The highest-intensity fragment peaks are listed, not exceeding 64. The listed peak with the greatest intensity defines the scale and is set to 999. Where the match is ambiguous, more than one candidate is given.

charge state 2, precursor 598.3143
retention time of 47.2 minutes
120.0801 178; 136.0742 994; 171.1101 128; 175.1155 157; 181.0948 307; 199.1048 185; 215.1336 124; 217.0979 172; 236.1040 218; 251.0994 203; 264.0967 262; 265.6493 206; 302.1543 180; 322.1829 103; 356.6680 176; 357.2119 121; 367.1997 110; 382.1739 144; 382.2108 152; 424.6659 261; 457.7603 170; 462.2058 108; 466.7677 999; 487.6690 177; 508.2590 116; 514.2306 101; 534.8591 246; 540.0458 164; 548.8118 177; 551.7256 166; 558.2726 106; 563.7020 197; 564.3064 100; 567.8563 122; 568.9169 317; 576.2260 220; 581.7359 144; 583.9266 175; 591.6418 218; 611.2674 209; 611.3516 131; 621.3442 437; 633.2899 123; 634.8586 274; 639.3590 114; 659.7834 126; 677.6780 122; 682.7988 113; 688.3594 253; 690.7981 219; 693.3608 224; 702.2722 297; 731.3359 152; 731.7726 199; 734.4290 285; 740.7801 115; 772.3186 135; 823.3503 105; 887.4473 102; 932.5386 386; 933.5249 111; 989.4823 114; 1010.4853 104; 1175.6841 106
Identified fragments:
  120.0801 imm F
  136.0742 imm Y
  175.1155 y1
  236.1040 a2
  264.0967 b2
  322.1829 y2
  457.7603 y7-H2O^2
  462.2058 b4
  466.7677 y7^2
  508.2590 y3
  611.3516 internal PTLLW
  621.3442 y4
  688.3594 b6
  734.4290 y5
  932.5386 y7
Top hit: [Carbamyl]-GYPTLLWFR (strong, 85%)
PTMs: carbamylation on the N-terminus
Precursor mass error: -3.8 ppm
Explained intensity: 37%
Bond coverage: 6 of 8
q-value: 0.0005
Protein match: Thioredoxin domain-containing protein 5 (TXNDC5, Q8NBS9)
Residues: 261-269
Species: Homo sapiens
Neutral mass: 1194.614 Da

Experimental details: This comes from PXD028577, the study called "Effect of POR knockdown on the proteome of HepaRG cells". Sample: Homo sapiens. Sample details: strain: HepaRG; material: differentiated HepaRG cells. Protease: trypsin. The measurements were made on 6550 iFunnel Q-TOF LC/MS.